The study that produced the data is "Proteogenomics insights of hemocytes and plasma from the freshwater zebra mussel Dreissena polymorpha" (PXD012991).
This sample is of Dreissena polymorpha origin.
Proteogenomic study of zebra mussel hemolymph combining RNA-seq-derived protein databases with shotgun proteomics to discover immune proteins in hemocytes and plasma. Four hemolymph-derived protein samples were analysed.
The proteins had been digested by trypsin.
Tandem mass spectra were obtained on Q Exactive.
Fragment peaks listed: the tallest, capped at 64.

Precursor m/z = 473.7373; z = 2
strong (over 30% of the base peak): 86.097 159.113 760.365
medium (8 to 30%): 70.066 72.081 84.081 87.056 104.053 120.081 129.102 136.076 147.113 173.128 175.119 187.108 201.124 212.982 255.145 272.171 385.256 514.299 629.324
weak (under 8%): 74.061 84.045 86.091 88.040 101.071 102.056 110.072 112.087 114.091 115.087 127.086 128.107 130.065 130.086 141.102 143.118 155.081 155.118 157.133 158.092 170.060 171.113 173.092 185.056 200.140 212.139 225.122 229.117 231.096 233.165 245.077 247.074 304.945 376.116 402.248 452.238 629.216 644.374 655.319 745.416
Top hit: SVMDELPR
Estimated probability: 99%
Modifications: none
Monoisotopic mass: 945.4590 Da
Precursor mass error: +1.1 ppm
Intensity explained: 68%
Backbone bonds with an ion: 6 of 7
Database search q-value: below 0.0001
Order not shown by the fragments: S1-V2
Marked peaks: immonium P 70.066, immonium V 72.081, immonium E-H2O 84.045, immonium L/I 86.097, immonium D 88.040, immonium E 102.056, immonium M 104.053, immonium R-NH3 112.087, y1-NH3+ 158.092, a2+ 159.113, y1+ 175.119, b2+ 187.108, DE internal 245.077, MD internal 247.074, y2-NH3+ 255.145, y2+ 272.171, MDE internal 376.116, y3+ 385.256, y4+ 514.299, y5+ 629.324, y6+ 760.365